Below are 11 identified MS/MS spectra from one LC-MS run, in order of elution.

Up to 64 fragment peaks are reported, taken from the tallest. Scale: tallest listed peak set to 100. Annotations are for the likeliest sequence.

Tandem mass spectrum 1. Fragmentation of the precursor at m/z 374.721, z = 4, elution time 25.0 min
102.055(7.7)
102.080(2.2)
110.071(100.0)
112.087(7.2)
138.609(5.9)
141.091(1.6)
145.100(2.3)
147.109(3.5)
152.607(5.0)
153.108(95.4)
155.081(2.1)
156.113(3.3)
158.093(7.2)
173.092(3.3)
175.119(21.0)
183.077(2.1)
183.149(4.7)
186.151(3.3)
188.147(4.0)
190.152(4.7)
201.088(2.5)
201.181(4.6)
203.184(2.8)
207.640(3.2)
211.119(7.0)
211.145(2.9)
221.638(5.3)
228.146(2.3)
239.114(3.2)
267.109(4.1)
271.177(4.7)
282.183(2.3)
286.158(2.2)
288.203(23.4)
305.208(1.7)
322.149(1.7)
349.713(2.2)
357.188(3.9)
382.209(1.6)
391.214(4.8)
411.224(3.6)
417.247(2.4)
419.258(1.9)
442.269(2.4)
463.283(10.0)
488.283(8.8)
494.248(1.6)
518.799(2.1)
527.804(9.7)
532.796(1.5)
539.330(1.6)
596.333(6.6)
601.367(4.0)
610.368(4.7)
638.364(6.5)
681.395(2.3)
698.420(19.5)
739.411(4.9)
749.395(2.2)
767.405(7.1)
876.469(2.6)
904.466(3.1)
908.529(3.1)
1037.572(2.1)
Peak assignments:
m/z 102.055: imm. E
m/z 110.071: imm. H
m/z 112.087: imm. R-NH3
m/z 158.093: y1-NH3
m/z 173.092: EA-CO internal
m/z 175.119: y1
m/z 183.077: EA-H2O internal
m/z 183.149: PL-CO internal
m/z 201.088: EA internal
m/z 211.145: PL internal
m/z 221.638: b1 2+
m/z 228.146: AR internal
m/z 271.177: y2-NH3
m/z 282.183: PLA internal
m/z 286.158: b2 2+
m/z 288.203: y2
m/z 349.713: y6 2+
m/z 357.188: EAR internal
m/z 391.214: b4-NH3 2+
m/z 411.224: PLAE internal
m/z 417.247: y3
m/z 442.269: b1
m/z 463.283: y8 2+
m/z 488.283: y4
m/z 518.799: y9-H2O 2+
m/z 527.804: y9 2+
m/z 601.367: y5
m/z 681.395: y6-NH3
m/z 698.420: y6
m/z 908.529: y8-NH3
m/z 1037.572: y9-NH3
Ranked matches:
1) [iTRAQ8plex]-HEARPLAELR [99%]
Cleavages seen: 8 of 9; Species: Capra hircus; Residues the ladder does not order: A3-R4

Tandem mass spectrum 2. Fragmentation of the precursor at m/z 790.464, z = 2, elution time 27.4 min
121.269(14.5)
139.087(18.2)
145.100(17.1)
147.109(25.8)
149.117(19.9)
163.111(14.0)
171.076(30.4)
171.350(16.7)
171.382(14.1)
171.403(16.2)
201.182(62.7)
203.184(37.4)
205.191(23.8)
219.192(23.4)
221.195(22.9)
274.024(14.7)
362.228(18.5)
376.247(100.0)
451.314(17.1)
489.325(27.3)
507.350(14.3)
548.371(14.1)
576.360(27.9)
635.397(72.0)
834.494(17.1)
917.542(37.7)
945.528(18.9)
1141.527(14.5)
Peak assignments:
m/z 376.247: b1
m/z 451.314: y1
m/z 489.325: b2
m/z 548.371: a3
m/z 576.360: b3
m/z 635.397: y3
m/z 917.542: y6
m/z 945.528: b7
Ranked matches:
1) [iTRAQ8plex]-ALSSPGQPSK[iTRAQ8plex] [98%]
Cleavages seen: 6 of 9; Species: Capra hircus; Residues the ladder does not order: P5-Q7, P8-S9

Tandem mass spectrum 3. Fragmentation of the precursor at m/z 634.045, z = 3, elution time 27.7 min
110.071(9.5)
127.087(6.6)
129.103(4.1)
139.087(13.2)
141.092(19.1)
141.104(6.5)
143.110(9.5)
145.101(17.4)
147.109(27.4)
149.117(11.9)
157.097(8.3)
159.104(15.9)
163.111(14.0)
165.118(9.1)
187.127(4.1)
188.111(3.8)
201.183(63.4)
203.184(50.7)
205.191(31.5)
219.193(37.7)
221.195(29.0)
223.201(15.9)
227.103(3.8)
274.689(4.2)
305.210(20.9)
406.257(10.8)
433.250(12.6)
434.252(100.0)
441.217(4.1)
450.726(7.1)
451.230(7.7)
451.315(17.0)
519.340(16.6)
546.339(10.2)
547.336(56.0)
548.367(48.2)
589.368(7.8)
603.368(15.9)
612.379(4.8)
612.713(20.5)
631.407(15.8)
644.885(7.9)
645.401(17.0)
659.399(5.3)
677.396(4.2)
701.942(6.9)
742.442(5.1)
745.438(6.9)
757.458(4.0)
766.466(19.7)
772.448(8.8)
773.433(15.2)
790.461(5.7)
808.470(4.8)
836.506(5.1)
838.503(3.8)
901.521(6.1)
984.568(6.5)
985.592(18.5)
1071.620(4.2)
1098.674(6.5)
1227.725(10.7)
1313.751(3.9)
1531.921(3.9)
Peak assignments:
m/z 274.689: y2 2+
m/z 305.210: cleaved tag
m/z 406.257: a1
m/z 434.252: b1
m/z 451.315: y1
m/z 519.340: a2
m/z 547.336: b2
m/z 548.367: y2
m/z 603.368: b5 2+
m/z 612.713: parent-CH4SO 3+
m/z 631.407: y3-CH4SO
m/z 645.401: y6-CH4SO 2+
m/z 659.399: PEK[iTRAQ8plex] internal
m/z 677.396: y6 2+
m/z 745.438: a4
m/z 773.433: b4
Ranked matches:
1) [iTRAQ8plex]-ELPEK[iTRAQ8plex]M[Oxidation]PK[iTRAQ8plex] [99%]
Cleavages seen: 6 of 7; Residues the ladder does not order: P3-E4

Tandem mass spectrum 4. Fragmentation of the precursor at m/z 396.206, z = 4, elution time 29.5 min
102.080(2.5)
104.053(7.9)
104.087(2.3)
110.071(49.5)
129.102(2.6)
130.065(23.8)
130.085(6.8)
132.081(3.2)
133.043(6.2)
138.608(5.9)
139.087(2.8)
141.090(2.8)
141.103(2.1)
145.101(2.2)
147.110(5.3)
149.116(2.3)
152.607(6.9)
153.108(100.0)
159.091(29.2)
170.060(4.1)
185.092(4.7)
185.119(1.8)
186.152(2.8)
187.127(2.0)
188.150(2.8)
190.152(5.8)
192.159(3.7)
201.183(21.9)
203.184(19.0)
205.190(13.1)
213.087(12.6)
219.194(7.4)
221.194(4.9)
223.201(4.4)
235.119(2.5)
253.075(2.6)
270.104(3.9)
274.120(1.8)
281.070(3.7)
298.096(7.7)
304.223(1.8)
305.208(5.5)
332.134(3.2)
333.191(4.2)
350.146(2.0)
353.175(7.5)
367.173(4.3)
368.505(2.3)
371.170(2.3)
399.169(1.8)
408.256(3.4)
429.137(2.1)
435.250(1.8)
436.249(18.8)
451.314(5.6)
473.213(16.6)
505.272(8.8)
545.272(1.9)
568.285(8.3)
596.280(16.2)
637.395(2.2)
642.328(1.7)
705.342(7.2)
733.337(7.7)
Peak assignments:
m/z 104.053: imm. M
m/z 110.071: imm. H
m/z 133.043: imm. C(cam)
m/z 159.091: imm. W
m/z 305.208: cleaved tag
m/z 350.146: HPD internal
m/z 367.173: b3 2+
m/z 408.256: a1
m/z 436.249: b1
m/z 451.314: y1
m/z 473.213: b5 2+
m/z 568.285: a2
m/z 596.280: b2
m/z 637.395: y2
m/z 705.342: a3
m/z 733.337: b3
Ranked matches:
1) [iTRAQ8plex]-MC[Carbamidomethyl]HPDWK[iTRAQ8plex] [98%]
Cleavages seen: 5 of 6; Residues the ladder does not order: P4-D5

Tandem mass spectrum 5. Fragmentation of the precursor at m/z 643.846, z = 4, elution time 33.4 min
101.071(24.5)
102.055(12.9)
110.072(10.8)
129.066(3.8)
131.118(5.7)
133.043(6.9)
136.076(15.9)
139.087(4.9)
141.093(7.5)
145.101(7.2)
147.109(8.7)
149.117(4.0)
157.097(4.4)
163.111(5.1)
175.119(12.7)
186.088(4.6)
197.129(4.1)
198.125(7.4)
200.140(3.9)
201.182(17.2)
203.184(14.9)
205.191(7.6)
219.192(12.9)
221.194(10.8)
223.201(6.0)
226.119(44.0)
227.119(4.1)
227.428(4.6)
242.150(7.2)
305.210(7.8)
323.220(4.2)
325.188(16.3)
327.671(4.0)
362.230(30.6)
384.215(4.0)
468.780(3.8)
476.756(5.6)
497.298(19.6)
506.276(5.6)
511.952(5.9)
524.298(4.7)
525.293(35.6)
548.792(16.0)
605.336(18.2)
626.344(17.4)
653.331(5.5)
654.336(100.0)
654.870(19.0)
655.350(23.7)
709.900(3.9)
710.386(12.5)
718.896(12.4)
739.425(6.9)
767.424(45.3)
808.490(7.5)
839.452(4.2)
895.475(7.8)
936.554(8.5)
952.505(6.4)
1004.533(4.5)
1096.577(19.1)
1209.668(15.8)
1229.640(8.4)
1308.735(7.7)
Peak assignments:
m/z 101.071: imm. Q
m/z 102.055: imm. E
m/z 133.043: imm. C(cam)
m/z 136.076: imm. Y
m/z 175.119: y1
m/z 186.088: QG internal
m/z 198.125: PQ-CO internal
m/z 226.119: PQ internal
m/z 242.150: LQ internal
m/z 305.210: cleaved tag
m/z 325.188: PQV internal
m/z 362.230: b1
m/z 468.780: y5 2+
m/z 497.298: a2
m/z 511.952: y10 3+
m/z 525.293: b2
m/z 548.792: y6 2+
m/z 605.336: y7 2+
m/z 626.344: a3
m/z 654.336: b3
m/z 654.870: y8 2+
m/z 709.900: y9-H2O 2+
m/z 710.386: y9-NH3 2+
m/z 718.896: y9 2+
m/z 739.425: a4
m/z 767.424: b4
m/z 808.490: y4
m/z 839.452: y12 2+
m/z 895.475: b5
m/z 936.554: y5
m/z 952.505: b6
m/z 1096.577: y6
m/z 1209.668: y7
m/z 1308.735: y8
Ranked matches:
1) [iTRAQ8plex]-GYELQGSPQVIC[Carbamidomethyl]QSNK[iTRAQ8plex]R [99%]
Cleavages seen: 14 of 16; Residues the ladder does not order: S14-K16

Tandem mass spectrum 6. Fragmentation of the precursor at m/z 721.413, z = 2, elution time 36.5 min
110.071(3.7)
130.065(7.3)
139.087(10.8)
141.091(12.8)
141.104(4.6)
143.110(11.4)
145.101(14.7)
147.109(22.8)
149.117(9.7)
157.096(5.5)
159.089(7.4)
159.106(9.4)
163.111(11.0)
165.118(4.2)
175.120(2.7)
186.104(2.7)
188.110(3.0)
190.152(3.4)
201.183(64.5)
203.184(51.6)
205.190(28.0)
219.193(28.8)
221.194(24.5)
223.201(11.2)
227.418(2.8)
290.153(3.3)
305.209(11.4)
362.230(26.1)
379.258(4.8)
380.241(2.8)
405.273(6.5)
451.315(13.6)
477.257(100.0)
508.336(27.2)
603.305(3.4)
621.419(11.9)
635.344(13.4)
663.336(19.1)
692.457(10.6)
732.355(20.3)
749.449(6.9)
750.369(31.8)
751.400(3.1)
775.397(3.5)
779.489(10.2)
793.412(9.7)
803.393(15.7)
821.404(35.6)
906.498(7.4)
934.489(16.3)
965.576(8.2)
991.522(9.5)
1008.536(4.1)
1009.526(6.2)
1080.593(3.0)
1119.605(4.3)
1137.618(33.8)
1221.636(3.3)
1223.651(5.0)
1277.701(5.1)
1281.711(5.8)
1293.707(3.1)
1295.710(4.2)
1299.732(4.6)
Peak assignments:
m/z 159.089: imm. W
m/z 305.209: cleaved tag
m/z 362.230: b1
m/z 451.315: y1
m/z 477.257: b2
m/z 508.336: y2
m/z 621.419: y3
m/z 635.344: a3
m/z 663.336: b3
m/z 692.457: y4
m/z 732.355: b4-H2O
m/z 750.369: b4
m/z 779.489: y5
m/z 793.412: a5
m/z 803.393: b5-H2O
m/z 821.404: b5
m/z 906.498: a6
m/z 934.489: b6
m/z 965.576: y6
m/z 1080.593: y7
Ranked matches:
1) [iTRAQ8plex]-GDWSALGK[iTRAQ8plex] [99%]
Cleavages seen: 7 of 7; Species: Capra hircus; Residues the ladder does not order: none

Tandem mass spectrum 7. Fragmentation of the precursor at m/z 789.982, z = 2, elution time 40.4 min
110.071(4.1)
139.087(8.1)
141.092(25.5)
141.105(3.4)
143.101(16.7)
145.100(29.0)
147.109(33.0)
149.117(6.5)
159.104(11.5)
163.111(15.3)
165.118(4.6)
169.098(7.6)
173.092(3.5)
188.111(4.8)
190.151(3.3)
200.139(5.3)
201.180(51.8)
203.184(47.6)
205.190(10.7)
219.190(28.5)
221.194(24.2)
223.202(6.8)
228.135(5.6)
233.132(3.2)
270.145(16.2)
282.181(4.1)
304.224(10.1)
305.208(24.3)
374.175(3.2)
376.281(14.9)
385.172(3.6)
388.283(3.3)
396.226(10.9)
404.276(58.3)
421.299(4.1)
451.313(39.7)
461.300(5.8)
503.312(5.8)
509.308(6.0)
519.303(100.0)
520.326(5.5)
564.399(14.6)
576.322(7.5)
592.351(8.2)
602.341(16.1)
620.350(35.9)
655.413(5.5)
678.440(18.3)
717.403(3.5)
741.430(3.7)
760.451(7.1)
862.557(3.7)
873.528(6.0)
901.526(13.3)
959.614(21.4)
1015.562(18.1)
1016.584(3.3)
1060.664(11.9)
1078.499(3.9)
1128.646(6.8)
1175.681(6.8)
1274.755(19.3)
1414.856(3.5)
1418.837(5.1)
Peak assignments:
m/z 305.208: cleaved tag
m/z 376.281: a1
m/z 404.276: b1
m/z 451.313: y1
m/z 519.303: b2
m/z 564.399: y2
m/z 592.351: a3
m/z 602.341: b3-H2O
m/z 620.350: b3
m/z 678.440: y3
m/z 717.403: b4
m/z 862.557: y5
m/z 873.528: a6
m/z 901.526: b6
m/z 959.614: y6
m/z 1015.562: b7
m/z 1060.664: y7
m/z 1128.646: b8
m/z 1175.681: y8
Ranked matches:
1) [iTRAQ8plex]-VDTPALNLK[iTRAQ8plex] [99%]
Cleavages seen: 7 of 8; Residues the ladder does not order: A5-L6

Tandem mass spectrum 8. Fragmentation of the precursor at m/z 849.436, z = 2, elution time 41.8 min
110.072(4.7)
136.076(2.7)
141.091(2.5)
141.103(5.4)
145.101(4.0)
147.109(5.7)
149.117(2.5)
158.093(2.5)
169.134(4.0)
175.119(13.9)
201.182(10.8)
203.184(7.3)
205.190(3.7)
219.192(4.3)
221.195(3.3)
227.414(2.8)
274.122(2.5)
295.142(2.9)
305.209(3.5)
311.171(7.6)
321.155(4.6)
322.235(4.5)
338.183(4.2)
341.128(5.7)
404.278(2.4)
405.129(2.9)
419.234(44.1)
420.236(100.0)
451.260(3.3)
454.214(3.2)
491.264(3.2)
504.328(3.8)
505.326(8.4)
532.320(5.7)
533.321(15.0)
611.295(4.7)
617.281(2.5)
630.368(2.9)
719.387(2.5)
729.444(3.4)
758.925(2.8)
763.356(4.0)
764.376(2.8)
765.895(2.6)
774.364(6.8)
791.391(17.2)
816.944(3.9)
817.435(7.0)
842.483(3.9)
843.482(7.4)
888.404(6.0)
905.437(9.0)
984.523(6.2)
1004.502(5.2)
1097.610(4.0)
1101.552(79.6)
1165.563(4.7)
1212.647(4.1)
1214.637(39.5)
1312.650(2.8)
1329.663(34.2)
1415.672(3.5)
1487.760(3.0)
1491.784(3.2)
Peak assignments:
m/z 136.076: imm. Y
m/z 158.093: y1-NH3
m/z 175.119: y1
m/z 305.209: cleaved tag
m/z 311.171: PVN internal
m/z 321.155: y2-NH3
m/z 338.183: y2
m/z 420.236: b1
m/z 451.260: y3
m/z 505.326: a2
m/z 533.321: b2
m/z 611.295: y4
m/z 630.368: b3
m/z 729.444: b4
m/z 817.435: parent-CH4SO 2+
m/z 843.482: b5
m/z 1101.552: y9-CH4SO
m/z 1165.563: y9
m/z 1214.637: y10-CH4SO
Ranked matches:
1) [iTRAQ8plex]-DIPVNPM[Oxidation]C[Carbamidomethyl]IYR [99%]
Cleavages seen: 9 of 10; Residues the ladder does not order: P6-M7

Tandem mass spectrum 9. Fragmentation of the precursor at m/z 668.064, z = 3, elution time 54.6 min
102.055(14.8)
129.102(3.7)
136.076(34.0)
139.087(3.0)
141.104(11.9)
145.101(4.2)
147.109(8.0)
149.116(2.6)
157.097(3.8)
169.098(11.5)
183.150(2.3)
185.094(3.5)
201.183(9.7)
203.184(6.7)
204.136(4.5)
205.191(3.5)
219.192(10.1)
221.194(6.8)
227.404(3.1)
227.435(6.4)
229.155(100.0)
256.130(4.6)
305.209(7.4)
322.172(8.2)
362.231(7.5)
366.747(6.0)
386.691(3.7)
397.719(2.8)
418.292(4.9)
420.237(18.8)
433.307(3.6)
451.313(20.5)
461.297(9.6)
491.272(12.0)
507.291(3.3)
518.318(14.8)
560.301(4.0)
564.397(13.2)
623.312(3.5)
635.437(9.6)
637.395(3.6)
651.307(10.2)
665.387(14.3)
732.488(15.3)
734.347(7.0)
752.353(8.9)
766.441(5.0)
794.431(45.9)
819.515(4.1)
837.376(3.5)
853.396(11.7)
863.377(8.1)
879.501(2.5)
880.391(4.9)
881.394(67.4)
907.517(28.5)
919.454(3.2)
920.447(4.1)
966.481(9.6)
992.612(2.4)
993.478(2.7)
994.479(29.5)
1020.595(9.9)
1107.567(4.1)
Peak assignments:
m/z 102.055: imm. E
m/z 136.076: imm. Y
m/z 305.209: cleaved tag
m/z 362.231: b1
m/z 366.747: y4 2+
m/z 433.307: a2
m/z 451.313: y1
m/z 461.297: b2
m/z 518.318: b3
m/z 564.397: y2
m/z 635.437: y3
m/z 637.395: a4
m/z 665.387: b4
m/z 732.488: y4
m/z 794.431: b5
m/z 819.515: y5
m/z 907.517: b6
m/z 1020.595: b7
Ranked matches:
1) [iTRAQ8plex]-GVGFELLYSPAIK[iTRAQ8plex] [99%]
Cleavages seen: 12 of 12; Species: Capra hircus; Residues the ladder does not order: none

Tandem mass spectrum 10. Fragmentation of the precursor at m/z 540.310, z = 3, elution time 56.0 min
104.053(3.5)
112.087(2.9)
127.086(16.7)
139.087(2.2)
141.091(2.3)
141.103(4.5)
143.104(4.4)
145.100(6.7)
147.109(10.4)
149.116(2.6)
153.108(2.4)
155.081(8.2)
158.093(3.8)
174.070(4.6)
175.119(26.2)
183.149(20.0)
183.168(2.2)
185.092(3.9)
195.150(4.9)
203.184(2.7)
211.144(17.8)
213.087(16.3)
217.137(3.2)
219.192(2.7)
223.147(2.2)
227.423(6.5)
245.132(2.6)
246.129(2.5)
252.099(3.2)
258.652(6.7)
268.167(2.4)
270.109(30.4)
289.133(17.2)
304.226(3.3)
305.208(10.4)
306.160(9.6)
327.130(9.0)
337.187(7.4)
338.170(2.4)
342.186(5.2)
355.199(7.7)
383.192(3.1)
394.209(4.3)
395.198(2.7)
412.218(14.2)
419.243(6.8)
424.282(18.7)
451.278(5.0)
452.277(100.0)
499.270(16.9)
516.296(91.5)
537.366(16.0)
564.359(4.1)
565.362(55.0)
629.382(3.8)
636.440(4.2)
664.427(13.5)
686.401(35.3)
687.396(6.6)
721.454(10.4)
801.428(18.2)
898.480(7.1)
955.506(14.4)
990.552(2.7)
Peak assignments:
m/z 104.053: imm. M
m/z 112.087: imm. R-NH3
m/z 127.086: GP-CO internal
m/z 155.081: GP internal
m/z 158.093: y1-NH3
m/z 175.119: y1
m/z 183.149: IP-CO internal
m/z 185.092: PD-CO internal
m/z 211.144: IP internal
m/z 213.087: PD internal
m/z 217.137: IM-CO internal
m/z 245.132: IM internal
m/z 258.652: y4 2+
m/z 268.167: GIP internal
m/z 270.109: GPD internal
m/z 289.133: y2-NH3
m/z 306.160: y2
m/z 327.130: GPDG internal
m/z 342.186: PIM internal
m/z 383.192: PDGI internal
m/z 419.243: y3
m/z 424.282: a1
m/z 452.277: b1
m/z 499.270: y4-NH3
m/z 516.296: y4
m/z 537.366: a2
m/z 565.362: b2
m/z 629.382: y5
m/z 636.440: a3
m/z 664.427: b3
m/z 686.401: y6
m/z 721.454: b4
m/z 801.428: y7
m/z 898.480: y8
m/z 955.506: y9
m/z 990.552: b7
Ranked matches:
1) [iTRAQ8plex]-FLVGPDGIPIMR [99%]
Cleavages seen: 11 of 11; Residues the ladder does not order: none

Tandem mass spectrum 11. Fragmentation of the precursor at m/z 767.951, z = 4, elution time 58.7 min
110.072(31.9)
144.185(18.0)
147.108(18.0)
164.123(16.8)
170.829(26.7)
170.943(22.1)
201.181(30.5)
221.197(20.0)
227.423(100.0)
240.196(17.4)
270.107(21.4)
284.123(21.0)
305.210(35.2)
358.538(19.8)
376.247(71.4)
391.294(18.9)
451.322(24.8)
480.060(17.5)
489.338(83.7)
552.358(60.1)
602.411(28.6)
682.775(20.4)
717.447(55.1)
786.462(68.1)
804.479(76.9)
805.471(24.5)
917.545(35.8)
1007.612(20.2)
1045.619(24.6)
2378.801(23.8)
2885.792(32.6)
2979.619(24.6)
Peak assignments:
m/z 110.072: imm. H
m/z 270.107: GPD internal
m/z 284.123: PDA internal
m/z 376.247: b1
m/z 451.322: y1
m/z 489.338: b2
m/z 552.358: y2
m/z 602.411: b3
m/z 717.447: b4
m/z 786.462: b5-H2O
m/z 804.479: b5
m/z 917.545: b6
m/z 1007.612: y6
m/z 1045.619: b7
Ranked matches:
1) [iTRAQ8plex]-ALLDSLQLGPDALTVHLLNEVTK[iTRAQ8plex] [90%]
Cleavages seen: 10 of 22; Residues the ladder does not order: L8-L17, L18-V21

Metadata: The sample material stems from Capra hircus. The sample: strain: Anhui white goat; material: ovary; itraq mix: prepubertal and pubertal ovaries. The digestion used trypsin. What were the spectra measured on? Q Exactive HF.